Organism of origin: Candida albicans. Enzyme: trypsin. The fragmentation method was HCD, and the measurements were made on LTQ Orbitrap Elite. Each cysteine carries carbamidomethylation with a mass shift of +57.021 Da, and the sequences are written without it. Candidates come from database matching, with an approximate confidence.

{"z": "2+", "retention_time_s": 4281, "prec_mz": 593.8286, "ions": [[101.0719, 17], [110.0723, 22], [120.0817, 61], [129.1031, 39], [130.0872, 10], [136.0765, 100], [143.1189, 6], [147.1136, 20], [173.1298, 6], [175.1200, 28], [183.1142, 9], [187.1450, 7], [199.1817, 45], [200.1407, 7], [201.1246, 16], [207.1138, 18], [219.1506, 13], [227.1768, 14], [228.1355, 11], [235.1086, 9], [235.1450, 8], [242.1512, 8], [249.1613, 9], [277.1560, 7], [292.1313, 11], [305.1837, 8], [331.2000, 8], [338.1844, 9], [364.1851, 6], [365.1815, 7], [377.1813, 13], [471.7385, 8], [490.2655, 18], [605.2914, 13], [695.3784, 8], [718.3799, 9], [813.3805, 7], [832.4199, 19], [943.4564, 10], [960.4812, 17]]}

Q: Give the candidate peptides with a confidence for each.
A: ILQNLDISDR
Confidence in the match: 99%
Competing matches: none

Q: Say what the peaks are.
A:
175.1200  y1
377.1813  y3
490.2655  y4
605.2914  y5
718.3799  y6
832.4199  y7
960.4812  y8
227.1768  b2
943.4564  y8-NH3
471.7385  y8-H2O(2+)
199.1817  a2
101.0719  Imm-Q

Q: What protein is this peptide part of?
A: Genetic interactor of prohibitins 3, mitochondrial (GEP3, Q5ADV5), residues 82 to 91.

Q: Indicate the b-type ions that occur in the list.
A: b2.

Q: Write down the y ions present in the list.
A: y1, y3, y4, y5, y6, y7 and y8.

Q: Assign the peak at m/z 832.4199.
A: The peak at m/z 832.4199 is the ion y7, which here means the last 7 residues (NLDISDR), charge 1+.